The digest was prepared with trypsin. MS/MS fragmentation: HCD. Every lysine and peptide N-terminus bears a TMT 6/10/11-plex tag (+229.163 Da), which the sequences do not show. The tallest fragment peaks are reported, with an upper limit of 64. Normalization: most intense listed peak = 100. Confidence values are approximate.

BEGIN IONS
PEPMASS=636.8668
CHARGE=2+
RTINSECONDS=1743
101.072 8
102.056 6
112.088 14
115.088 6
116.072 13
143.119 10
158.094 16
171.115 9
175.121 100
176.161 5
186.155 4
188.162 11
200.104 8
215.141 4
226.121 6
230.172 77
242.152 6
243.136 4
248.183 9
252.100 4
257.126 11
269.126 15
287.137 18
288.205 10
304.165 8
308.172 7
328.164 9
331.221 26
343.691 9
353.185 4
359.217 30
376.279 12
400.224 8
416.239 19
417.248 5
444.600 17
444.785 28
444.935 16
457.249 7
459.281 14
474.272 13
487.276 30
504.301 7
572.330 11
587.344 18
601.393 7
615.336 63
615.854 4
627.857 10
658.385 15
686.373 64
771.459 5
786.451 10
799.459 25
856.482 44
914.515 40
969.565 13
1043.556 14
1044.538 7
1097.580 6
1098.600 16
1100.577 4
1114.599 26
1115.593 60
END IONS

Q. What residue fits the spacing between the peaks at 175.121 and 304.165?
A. Peak-to-peak difference 129.044; matches glutamate (E), residue mass 129.043.

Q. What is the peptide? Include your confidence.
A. EGAQALGLER (very strong)

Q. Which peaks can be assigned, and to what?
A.
* 175.12 = y1
* 230.17 = tag ion
* 686.37 = b5
* 615.34 = b4
* 856.48 = b7
* 914.52 = y9
* 359.22 = b1
* 487.28 = b3
* 331.22 = a1
* 799.46 = b6
* 416.24 = b2
* 287.14 = y2-17
* 587.34 = a4
* 158.09 = y1-17
* 1098.60 = b9
* 112.09 = Imm-R-17
* 459.28 = a3
* 474.27 = y4
* 969.57 = b8
* 257.13 = int. GAQ
* 627.86 = p-18(2+)
* 786.45 = y7
* 143.12 = int. LG-28
* 328.16 = int. GAQA
* 171.12 = int. LG
* 400.22 = y3-17
* 101.07 = Imm-Q
* 304.17 = y2
* 200.10 = int. AQ
* 457.25 = y4-17
* 242.15 = int. ALG
* 102.06 = Imm-E
* 771.46 = a6
* 417.25 = y3
* 215.14 = int. LE-28
* 243.14 = int. LE

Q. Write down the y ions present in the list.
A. y1, y2, y3, y4, y7 and y9.

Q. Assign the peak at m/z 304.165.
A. Peak at m/z 304.165, assigned y2: the last 2 residues (ER), charge 1+.